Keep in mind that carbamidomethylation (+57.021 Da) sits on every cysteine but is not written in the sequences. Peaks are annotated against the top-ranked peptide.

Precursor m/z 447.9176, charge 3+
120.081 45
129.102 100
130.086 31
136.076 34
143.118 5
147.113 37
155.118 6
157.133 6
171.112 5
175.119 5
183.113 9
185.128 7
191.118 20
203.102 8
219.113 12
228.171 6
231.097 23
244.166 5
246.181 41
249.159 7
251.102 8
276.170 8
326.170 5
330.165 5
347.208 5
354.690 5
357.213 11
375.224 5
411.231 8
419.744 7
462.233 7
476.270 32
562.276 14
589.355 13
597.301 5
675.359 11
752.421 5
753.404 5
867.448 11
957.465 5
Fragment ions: 120.081 is immonium F, 129.102 is y1-H2O, 130.086 is y1-NH3, 136.076 is immonium Y, 147.113 is y1, 183.113 is b2-NH3, 191.118 is internal-AF-CO, 203.102 is internal-TE-CO, 219.113 is internal-AF, 228.171 is y2-H2O, 231.097 is internal-TE, 246.181 is y2, 276.170 is internal-FK, 330.165 is internal-TEV, 347.208 is b3, 357.213 is y3-H2O, 375.224 is y3, 462.233 is internal-AFKD, 476.270 is y4, 589.355 is y5, 752.421 is y6, 867.448 is y7
Sequence: KAFKDYITEVK [firm]
Formula: C63H100N14O18
Calculated mass: 1340.7340 Da
Precursor error: -2.3 ppm
Observed mass: 1340.731 Da
Order not fixed by the main ion series: K1-F3

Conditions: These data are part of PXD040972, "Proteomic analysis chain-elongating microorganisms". Sample details: organism: Clostridium kluyveri-dominated enrichment culture; material: cell pellet; medium: mineral medium. enzyme=trypsin. The instrument was Q Exactive, and the fragmentation method was HCD.